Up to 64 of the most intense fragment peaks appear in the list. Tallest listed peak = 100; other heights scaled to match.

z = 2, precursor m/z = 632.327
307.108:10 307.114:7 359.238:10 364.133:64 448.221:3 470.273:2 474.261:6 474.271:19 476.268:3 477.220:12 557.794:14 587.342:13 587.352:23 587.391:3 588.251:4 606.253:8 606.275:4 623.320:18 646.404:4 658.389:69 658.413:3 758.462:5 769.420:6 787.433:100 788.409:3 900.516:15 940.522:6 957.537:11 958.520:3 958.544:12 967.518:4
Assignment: (fo)-MFGLEAIDLAR
Reliability: probable, 90%
Not ruled out: -
Mods: formylation on the N-terminus; Monoisotopic mass: 1262.6329 Da; Measured neutral mass: 1262.639 Da
Marked peaks:
| m/z | ion |
|---|---|
| 359.238 | y3 |
| 474.271 | y4 |
| 587.352 | y5 |
| 658.389 | y6 |
| 787.433 | y7 |
| 900.516 | y8 |
| 957.537 | y9 |
| 307.108 | b2 |
| 364.133 | b3 |
| 477.220 | b4 |
| 606.253 | b5 |
| 769.420 | y7-H2O |
| 940.522 | y9-NH3 |
| 470.273 | y9-H2O^2+ |
| 588.251 | b5-H2O |
| 623.320 | p-H2O^2+ |
| 958.544 | y9 M+1 |

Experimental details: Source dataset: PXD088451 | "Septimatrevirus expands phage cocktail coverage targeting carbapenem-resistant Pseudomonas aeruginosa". For digestion, trypsin was used. Measured on timsTOF HT.